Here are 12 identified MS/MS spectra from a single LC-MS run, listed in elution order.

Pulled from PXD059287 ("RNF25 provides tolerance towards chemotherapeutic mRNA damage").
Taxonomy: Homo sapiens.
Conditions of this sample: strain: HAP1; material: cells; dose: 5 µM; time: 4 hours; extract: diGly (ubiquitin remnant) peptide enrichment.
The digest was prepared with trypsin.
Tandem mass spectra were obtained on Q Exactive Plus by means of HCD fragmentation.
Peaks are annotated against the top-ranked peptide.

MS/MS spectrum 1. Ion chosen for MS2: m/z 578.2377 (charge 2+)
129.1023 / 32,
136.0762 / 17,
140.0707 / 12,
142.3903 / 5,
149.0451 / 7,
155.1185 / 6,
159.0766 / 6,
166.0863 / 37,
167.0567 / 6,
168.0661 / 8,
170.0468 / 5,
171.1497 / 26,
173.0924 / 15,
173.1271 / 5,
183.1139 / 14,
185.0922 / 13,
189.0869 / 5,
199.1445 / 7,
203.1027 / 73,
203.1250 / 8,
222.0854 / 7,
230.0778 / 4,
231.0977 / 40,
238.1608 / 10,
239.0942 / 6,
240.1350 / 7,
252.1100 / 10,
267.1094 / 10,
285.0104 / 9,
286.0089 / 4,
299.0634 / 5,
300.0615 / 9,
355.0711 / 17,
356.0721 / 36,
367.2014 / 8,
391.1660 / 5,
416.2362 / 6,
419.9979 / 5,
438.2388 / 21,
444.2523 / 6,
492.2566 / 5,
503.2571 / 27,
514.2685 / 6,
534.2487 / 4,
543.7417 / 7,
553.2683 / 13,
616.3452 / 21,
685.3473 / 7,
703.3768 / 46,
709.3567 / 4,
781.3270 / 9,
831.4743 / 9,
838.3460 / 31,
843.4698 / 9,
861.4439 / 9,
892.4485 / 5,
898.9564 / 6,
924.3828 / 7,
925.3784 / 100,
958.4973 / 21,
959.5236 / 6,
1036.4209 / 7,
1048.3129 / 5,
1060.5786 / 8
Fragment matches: 203.1027 [a_2], 231.0977 [b_2], 238.1608 [y_2], 367.2014 [y_3], 391.1660 [y_6 2+], 438.2388 [y_4], 553.2683 [y_5], 781.3270 [y_6], 838.3460 [y_7], 925.3784 [y_8]
Peptide call: TESGC[+125.0477]DAEGR[+6.0201]
Match confidence: 0.90

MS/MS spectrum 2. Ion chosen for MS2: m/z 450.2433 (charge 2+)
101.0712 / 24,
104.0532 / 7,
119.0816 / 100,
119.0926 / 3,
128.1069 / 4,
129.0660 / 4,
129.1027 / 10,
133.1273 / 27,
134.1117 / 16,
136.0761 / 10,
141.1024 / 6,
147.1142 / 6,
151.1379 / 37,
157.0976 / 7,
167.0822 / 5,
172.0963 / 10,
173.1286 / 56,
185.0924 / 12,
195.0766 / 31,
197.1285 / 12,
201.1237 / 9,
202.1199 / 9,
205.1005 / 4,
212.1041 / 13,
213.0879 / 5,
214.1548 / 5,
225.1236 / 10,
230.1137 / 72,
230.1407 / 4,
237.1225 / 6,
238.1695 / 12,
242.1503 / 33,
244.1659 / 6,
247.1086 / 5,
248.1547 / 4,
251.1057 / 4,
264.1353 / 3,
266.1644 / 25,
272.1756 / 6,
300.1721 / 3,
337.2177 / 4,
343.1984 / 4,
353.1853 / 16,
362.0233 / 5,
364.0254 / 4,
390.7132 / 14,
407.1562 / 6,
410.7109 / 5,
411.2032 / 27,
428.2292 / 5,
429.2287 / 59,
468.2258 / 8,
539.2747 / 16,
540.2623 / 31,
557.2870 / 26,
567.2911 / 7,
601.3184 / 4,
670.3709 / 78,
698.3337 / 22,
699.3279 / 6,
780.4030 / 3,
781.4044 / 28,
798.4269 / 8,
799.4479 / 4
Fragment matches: 101.0712 [Q immonium], 133.1273 [y_1-H2O], 134.1117 [y_1-NH3], 136.0761 [Y immonium], 151.1379 [y_1], 202.1199 [a_2], 212.1041 [b_2-H2O], 213.0879 [b_2-NH3], 214.1548 [internal QI-CO], 230.1137 [b_2], 242.1503 [internal QI], 248.1547 [y_2-H2O], 266.1644 [y_2], 343.1984 [b_3], 390.7132 [y_6-H2O 2+], 407.1562 [internal QYD], 429.2287 [y_3], 539.2747 [y_4-H2O], 540.2623 [y_4-NH3], 557.2870 [y_4], 670.3709 [y_5], 781.4044 [y_6-NH3], 798.4269 [y_6]
Peptide call: TQIQYDK[+4.0251]
Match confidence: 0.99

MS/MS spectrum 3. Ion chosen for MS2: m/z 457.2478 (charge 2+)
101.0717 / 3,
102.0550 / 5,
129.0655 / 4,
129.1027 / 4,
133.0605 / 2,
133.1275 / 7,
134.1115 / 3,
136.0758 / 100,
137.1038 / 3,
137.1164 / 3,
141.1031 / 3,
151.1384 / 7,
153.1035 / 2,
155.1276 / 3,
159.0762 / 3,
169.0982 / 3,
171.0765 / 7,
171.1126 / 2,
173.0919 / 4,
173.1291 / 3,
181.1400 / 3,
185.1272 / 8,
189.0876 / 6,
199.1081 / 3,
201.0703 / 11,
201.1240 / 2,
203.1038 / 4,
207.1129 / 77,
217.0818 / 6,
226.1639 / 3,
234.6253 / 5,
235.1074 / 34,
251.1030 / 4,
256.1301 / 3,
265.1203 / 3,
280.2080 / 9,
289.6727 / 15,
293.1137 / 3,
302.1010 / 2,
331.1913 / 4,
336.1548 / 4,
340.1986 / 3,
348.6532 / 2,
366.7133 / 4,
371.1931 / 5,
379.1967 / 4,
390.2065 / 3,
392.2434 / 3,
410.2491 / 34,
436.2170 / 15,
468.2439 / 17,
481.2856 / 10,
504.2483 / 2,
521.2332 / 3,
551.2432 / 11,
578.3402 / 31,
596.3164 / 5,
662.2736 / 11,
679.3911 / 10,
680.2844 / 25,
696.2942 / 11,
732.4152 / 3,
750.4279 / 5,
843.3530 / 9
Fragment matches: 136.0758 [Y immonium], 137.1164 [y_1-H2O], 141.1031 [internal PA-CO], 155.1276 [y_1], 159.0762 [internal SA], 169.0982 [internal PA], 171.1126 [internal TP-CO], 173.0919 [internal AT], 199.1081 [internal TP], 207.1129 [a_2], 226.1639 [y_2], 235.1074 [b_2], 256.1301 [internal APS], 289.6727 [y_6 2+], 331.1913 [y_7-H2O 2+], 336.1548 [b_3], 340.1986 [y_7 2+], 366.7133 [y_8-H2O 2+], 392.2434 [y_4-H2O], 410.2491 [y_4], 481.2856 [y_5], 504.2483 [b_5], 578.3402 [y_6], 679.3911 [y_7], 732.4152 [y_8-H2O], 750.4279 [y_8]
Peptide call: YATPAPSAK[+8.0142]
Match confidence: 0.99

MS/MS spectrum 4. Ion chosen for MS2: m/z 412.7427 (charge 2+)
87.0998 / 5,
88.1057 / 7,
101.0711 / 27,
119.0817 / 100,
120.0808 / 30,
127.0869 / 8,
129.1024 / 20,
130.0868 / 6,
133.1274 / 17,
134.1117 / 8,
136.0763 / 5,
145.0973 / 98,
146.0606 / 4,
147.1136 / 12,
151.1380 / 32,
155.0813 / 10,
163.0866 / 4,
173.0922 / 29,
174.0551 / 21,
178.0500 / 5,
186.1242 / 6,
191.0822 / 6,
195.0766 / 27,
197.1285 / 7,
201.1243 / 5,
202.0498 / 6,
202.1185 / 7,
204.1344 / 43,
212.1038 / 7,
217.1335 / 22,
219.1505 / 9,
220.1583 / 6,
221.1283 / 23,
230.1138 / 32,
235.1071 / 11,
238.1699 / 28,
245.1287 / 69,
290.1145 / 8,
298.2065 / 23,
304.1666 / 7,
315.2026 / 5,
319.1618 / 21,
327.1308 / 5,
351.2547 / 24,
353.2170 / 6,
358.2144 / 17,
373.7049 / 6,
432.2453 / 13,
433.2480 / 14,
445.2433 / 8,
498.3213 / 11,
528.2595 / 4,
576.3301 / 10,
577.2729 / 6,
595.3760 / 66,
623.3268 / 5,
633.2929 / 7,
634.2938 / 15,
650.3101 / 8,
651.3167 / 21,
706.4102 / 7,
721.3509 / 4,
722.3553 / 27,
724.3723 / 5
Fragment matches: 101.0711 [Q immonium], 120.0808 [F immonium], 133.1274 [y_1-H2O], 134.1117 [y_1-NH3], 151.1380 [y_1], 202.1185 [a_2], 212.1038 [b_2-H2O], 220.1583 [y_2-H2O], 230.1138 [b_2], 238.1699 [y_2], 351.2547 [y_3], 353.2170 [y_6-H2O 2+], 358.2144 [internal PFI], 445.2433 [internal PFIS], 498.3213 [y_4], 595.3760 [y_5], 706.4102 [y_6-NH3]
Peptide call: TQPFISK[+4.0251]
Match confidence: 0.99

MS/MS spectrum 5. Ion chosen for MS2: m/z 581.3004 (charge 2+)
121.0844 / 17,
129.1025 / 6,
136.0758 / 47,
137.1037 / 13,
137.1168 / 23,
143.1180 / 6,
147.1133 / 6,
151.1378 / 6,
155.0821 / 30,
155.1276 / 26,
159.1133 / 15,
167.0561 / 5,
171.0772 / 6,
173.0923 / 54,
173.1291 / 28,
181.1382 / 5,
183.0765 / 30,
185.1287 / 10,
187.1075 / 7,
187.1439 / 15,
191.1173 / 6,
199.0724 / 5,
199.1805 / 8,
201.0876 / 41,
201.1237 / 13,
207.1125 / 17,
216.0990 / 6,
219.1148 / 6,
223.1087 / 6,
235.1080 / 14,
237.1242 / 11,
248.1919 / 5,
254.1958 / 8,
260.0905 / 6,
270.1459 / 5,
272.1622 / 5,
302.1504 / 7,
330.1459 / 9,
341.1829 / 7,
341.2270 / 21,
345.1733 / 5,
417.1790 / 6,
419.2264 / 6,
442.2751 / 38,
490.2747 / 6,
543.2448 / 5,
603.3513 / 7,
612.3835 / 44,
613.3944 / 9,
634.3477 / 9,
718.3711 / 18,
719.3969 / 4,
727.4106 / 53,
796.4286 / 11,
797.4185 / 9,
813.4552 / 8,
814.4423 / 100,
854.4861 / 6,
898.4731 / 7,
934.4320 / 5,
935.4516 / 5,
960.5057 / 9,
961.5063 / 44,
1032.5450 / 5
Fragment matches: 137.1168 [y_1-H2O], 155.1276 [y_1], 159.1133 [internal SV-CO], 173.0923 [a_2], 183.0765 [b_2-H2O], 187.1075 [internal SV], 191.1173 [internal AF-CO], 201.0876 [b_2], 207.1125 [internal FS-CO], 219.1148 [internal AF], 235.1080 [internal FS], 254.1958 [y_2], 260.0905 [internal SDG], 272.1622 [internal GIT], 330.1459 [b_3-H2O], 341.2270 [y_3], 417.1790 [b_4-H2O], 442.2751 [y_4], 612.3835 [y_6], 727.4106 [y_7], 796.4286 [y_8-H2O], 797.4185 [y_8-NH3], 814.4423 [y_8], 961.5063 [y_9], 1032.5450 [y_10]
Peptide call: EAFSDGITSVK[+8.0142]
Match confidence: 0.99

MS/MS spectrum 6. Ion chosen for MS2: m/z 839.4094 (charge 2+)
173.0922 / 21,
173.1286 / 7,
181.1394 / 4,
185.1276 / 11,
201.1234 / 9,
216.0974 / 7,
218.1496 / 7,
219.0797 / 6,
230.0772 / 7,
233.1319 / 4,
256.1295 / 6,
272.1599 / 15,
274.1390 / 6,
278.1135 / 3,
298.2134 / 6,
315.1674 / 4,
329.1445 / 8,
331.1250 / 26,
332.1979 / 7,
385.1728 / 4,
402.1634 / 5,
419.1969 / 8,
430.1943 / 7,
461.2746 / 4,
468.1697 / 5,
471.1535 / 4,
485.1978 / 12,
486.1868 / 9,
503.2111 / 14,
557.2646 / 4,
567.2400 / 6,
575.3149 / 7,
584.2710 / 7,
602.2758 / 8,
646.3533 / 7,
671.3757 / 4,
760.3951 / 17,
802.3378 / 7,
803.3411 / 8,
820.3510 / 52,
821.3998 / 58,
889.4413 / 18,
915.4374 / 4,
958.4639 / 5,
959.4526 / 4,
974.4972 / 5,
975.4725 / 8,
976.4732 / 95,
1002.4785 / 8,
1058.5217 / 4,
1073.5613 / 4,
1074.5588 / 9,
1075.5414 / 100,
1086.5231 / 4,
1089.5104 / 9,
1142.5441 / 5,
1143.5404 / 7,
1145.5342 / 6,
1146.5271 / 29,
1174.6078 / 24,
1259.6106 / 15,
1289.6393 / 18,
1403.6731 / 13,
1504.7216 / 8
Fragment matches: 173.1286 [a_2], 185.1276 [y_1], 201.1234 [b_2], 272.1599 [b_3], 419.1969 [b_4], 671.3757 [y_6], 915.4374 [y_8], 1002.4785 [y_9], 1089.5104 [y_10], 1146.5271 [y_11], 1259.6106 [y_12]
Peptide call: SLAM[+15.9949]LGSSEDNTALSR[+10.0083]
Match confidence: 0.90

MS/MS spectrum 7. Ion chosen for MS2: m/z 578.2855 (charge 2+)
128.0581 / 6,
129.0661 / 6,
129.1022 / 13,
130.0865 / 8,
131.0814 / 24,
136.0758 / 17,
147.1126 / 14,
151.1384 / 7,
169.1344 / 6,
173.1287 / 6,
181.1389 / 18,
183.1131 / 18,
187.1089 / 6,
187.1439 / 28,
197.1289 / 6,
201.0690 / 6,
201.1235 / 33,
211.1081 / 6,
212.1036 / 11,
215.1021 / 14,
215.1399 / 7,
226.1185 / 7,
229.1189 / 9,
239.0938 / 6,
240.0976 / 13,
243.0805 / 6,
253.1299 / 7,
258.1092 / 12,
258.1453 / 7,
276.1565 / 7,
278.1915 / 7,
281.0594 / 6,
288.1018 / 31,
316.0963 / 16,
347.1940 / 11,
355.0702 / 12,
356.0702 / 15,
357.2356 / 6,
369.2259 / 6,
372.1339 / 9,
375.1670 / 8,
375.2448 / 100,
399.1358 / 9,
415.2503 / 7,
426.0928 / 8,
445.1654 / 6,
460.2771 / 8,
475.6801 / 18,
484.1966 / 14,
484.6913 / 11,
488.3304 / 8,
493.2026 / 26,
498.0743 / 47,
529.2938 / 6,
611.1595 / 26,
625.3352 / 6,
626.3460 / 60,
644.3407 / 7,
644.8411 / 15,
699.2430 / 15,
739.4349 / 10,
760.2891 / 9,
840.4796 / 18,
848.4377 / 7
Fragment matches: 136.0758 [Y immonium], 151.1384 [y_1], 288.1018 [a_2], 316.0963 [b_2], 375.1670 [internal PNY], 399.1358 [b_3-H2O], 415.2503 [y_3], 529.2938 [y_4], 626.3460 [y_5], 739.4349 [y_6], 840.4796 [y_7]
Peptide call: SC[+125.0477]TLPNYTK[+4.0251]
Match confidence: 0.85

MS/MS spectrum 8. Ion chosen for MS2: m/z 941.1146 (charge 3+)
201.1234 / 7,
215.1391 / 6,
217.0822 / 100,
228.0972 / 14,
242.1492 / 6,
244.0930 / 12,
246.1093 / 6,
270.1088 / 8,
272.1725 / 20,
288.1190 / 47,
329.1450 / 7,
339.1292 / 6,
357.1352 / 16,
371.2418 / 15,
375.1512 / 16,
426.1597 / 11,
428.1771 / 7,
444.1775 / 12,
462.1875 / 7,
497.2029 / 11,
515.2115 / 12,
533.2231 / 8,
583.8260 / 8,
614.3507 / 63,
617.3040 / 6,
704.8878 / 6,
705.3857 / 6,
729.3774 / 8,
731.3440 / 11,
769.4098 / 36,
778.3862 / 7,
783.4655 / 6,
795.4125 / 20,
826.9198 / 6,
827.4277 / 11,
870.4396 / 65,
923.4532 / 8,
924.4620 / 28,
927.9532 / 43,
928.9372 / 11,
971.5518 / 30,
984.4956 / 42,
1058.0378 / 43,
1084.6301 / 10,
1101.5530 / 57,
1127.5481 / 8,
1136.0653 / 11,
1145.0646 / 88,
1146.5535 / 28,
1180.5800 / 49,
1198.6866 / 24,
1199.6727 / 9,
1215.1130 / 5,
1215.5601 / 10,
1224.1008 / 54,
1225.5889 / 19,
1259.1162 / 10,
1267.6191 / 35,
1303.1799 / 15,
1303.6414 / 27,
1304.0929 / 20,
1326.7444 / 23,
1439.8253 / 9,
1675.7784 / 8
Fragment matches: 217.0822 [b_2], 228.0972 [internal ASS-H2O], 242.1492 [y_2], 246.1093 [internal ASS], 270.1088 [b_3-H2O], 288.1190 [b_3], 357.1352 [b_4-H2O], 375.1512 [b_4], 444.1775 [b_5-H2O], 462.1875 [b_5], 515.2115 [b_6-H2O], 533.2231 [b_6], 583.8260 [y_11 2+], 614.3507 [y_6], 704.8878 [y_13 2+], 705.3857 [y_13 2+ isotope], 729.3774 [y_7], 769.4098 [y_14 2+], 826.9198 [y_15 2+], 870.4396 [y_16 2+], 927.9532 [y_17 2+], 984.4956 [y_18 2+], 1058.0378 [y_19 2+], 1101.5530 [y_20 2+], 1136.0653 [y_21-H2O 2+], 1145.0646 [y_21 2+], 1180.5800 [y_22 2+], 1224.1008 [y_23 2+], 1259.1162 [y_24-NH3 2+], 1267.6191 [y_24 2+]
Peptide call: TDASSASSFLDSDELER[+10.0083]TGIDLGTTGR[+10.0083]
Match confidence: 0.99

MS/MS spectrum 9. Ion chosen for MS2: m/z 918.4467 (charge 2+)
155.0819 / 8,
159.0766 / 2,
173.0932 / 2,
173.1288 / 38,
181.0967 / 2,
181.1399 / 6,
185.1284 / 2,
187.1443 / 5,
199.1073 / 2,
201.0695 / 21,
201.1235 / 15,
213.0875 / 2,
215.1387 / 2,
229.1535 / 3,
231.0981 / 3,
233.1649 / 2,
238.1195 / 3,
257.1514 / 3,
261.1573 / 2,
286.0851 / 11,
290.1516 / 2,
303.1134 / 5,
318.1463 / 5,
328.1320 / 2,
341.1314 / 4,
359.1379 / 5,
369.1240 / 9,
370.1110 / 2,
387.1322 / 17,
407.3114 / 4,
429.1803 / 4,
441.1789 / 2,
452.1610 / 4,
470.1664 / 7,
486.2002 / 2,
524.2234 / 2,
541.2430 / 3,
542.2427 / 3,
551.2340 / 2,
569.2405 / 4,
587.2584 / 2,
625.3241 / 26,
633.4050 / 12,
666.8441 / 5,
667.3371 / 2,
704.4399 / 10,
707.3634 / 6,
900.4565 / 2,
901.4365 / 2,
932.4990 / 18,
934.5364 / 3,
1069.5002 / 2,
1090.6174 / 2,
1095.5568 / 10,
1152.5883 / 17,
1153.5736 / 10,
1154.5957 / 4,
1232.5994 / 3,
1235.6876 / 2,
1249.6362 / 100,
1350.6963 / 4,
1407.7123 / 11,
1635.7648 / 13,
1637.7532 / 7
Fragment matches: 155.0819 [internal PG], 159.0766 [internal GT], 173.1288 [a_2], 181.0967 [internal TP-H2O], 181.1399 [y_1], 199.1073 [internal TP], 201.1235 [b_2], 286.0851 [internal C[+125.0477]G], 318.1463 [internal PGY], 328.1320 [internal VC[+125.0477]], 369.1240 [internal C[+125.0477]GT-H2O], 387.1322 [internal C[+125.0477]GT], 407.3114 [y_3], 429.1803 [b_3], 486.2002 [b_4], 569.2405 [b_5-H2O], 587.2584 [b_5], 625.3241 [y_10 2+], 633.4050 [y_5], 666.8441 [y_11-H2O 2+], 667.3371 [y_11-NH3 2+], 704.4399 [y_6], 932.4990 [y_7], 1095.5568 [y_8], 1152.5883 [y_9], 1232.5994 [y_10-NH3], 1249.6362 [y_10], 1350.6963 [y_11], 1407.7123 [y_12], 1635.7648 [y_13], 1637.7532 [b_14-H2O]
Peptide call: TVC[+125.0477]GTPGYC[+125.0477]APEILR[+6.0201]
Match confidence: 0.90

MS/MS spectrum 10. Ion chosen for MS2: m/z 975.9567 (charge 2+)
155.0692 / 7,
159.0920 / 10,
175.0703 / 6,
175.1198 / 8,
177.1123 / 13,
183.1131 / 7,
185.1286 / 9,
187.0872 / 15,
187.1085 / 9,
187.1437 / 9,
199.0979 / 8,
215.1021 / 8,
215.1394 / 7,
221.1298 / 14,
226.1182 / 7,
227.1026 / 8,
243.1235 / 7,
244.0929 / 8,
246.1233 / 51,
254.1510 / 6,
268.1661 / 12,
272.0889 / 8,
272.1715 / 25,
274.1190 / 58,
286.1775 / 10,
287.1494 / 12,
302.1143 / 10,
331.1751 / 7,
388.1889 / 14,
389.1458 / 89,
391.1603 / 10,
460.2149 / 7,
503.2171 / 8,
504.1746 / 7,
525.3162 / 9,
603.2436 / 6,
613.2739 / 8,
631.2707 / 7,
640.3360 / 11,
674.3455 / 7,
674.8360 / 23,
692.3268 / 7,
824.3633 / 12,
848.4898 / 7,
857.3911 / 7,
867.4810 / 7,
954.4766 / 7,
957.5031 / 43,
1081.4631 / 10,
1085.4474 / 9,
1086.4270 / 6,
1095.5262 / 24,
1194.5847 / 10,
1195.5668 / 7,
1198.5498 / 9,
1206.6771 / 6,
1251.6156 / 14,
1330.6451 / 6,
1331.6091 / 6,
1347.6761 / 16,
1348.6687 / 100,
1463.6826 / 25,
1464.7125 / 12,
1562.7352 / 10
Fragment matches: 159.0920 [W immonium], 187.1085 [internal DV-CO], 215.1021 [internal DV], 246.1233 [a_2], 254.1510 [internal PGV], 274.1190 [b_2], 302.1143 [internal WD], 389.1458 [b_3], 525.3162 [y_4], 603.2436 [b_5], 640.3360 [y_5], 674.8360 [y_11 2+], 867.4810 [y_7], 1095.5262 [y_8], 1194.5847 [y_9], 1251.6156 [y_10], 1330.6451 [y_11-H2O], 1348.6687 [y_11], 1463.6826 [y_12], 1562.7352 [y_13]
Peptide call: SWDVDPGVC[+125.0477]NLDEQLK[+8.0142]
Match confidence: 0.90

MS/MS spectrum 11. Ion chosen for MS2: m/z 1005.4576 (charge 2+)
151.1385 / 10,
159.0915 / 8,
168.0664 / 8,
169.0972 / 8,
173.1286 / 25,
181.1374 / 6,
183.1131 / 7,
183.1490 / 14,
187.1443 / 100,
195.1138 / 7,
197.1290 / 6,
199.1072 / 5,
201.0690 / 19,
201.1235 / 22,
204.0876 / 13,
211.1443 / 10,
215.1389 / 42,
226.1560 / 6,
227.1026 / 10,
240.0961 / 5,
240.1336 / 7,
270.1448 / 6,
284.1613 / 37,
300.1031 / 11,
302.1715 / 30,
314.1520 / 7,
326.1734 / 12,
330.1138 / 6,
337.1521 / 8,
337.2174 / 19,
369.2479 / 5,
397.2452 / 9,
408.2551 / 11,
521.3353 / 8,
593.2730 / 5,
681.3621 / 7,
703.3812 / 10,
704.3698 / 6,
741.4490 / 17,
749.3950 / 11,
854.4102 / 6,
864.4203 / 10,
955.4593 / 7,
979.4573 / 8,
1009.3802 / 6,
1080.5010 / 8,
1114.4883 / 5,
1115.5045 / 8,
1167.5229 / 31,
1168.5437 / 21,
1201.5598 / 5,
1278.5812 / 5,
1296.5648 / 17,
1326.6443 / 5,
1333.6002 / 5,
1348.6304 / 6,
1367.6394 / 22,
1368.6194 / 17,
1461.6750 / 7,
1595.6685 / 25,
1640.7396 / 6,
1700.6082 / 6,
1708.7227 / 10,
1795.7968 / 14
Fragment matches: 151.1385 [y_1], 159.0915 [W immonium], 173.1286 [internal IS-CO], 183.1131 [internal IS-H2O], 187.1443 [a_2], 197.1290 [b_2-H2O], 201.1235 [internal IS], 215.1389 [b_2], 284.1613 [b_3-H2O], 300.1031 [internal C[+125.0477]A], 302.1715 [b_3], 337.2174 [y_2], 397.2452 [b_4-H2O], 408.2551 [y_3], 521.3353 [y_4], 749.3950 [y_5], 864.4203 [y_6], 979.4573 [y_7], 1080.5010 [y_8], 1167.5229 [y_9], 1278.5812 [y_10-H2O], 1296.5648 [y_10], 1595.6685 [y_12], 1708.7227 [y_13], 1795.7968 [y_14]
Peptide call: TISLC[+125.0477]AESTDDC[+125.0477]LAWK[+4.0251]
Match confidence: 0.90

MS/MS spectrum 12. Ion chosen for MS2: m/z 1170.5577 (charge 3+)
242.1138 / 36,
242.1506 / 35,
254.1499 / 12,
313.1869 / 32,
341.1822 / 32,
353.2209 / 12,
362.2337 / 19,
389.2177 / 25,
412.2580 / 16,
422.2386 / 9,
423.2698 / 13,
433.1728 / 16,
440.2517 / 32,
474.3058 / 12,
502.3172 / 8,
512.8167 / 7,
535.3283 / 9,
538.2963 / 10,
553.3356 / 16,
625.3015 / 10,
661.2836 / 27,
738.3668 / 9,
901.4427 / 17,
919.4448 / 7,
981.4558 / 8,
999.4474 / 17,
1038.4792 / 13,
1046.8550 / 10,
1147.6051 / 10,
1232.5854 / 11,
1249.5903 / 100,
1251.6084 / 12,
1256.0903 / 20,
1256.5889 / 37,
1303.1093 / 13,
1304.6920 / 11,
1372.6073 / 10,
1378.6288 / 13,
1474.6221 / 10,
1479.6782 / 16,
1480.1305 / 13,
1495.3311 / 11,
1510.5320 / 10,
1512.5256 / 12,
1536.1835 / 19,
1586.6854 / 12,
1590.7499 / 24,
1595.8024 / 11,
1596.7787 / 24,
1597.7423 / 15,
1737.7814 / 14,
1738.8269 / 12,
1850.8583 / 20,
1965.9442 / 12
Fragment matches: 242.1138 [b_3], 254.1499 [internal PGV], 313.1869 [a_4], 341.1822 [b_4], 353.2209 [internal PGVV], 412.2580 [a_5], 422.2386 [b_5-H2O], 423.2698 [y_3], 433.1728 [internal PGYD], 440.2517 [b_5], 535.3283 [b_6-H2O], 538.2963 [y_4], 553.3356 [b_6], 625.3015 [y_10 2+], 661.2836 [internal PGYDLD], 738.3668 [y_6], 901.4427 [y_7], 981.4558 [b_10-H2O], 999.4474 [b_10], 1038.4792 [y_8], 1232.5854 [y_10-NH3], 1249.5903 [y_10], 1256.0903 [y_20 2+], 1256.5889 [y_20 2+ isotope], 1590.7499 [y_12], 1737.7814 [y_13], 1850.8583 [y_14], 1965.9442 [y_15]
Peptide call: SPGVVISDDEPGYDLDLFC[+125.0477]IPNHYAEDLER[+6.0201]
Match confidence: 0.90